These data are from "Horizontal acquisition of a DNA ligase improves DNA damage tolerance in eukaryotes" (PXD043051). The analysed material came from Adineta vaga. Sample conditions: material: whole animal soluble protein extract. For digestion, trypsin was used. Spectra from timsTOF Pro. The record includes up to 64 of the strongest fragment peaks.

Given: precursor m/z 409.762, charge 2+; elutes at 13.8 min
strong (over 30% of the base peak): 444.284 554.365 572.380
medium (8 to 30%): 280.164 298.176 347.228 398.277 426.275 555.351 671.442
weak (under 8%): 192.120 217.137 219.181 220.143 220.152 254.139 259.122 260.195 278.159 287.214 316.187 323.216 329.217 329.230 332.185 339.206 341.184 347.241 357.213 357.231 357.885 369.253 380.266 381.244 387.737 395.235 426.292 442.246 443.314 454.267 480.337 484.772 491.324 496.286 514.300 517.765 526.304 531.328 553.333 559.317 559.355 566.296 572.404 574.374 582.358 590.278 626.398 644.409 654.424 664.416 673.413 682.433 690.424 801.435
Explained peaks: y2 +LK (260.195) | y3 +S (347.228) | y4 +P (444.284) | y5 +K (572.380) | y6 +V (671.442) | b5 (559.317) | b5++ (280.164) | y3-H2O (329.217) | y4-H2O (426.275) | y5-H2O (554.365) | y5-NH3 (555.351) | y6-NH3 (654.424) | b3-H2O (357.231) | a3 (347.241) | a5 (531.328) | int. PSL (298.176)
Peptide matches:
  FVKPSLK	0.98
Elemental formula: C40H67N9O9
Bonds covered: 5 of 6
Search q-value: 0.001
Precursor neutral mass: 817.509 Da
Stretches of unproven order: L6-K7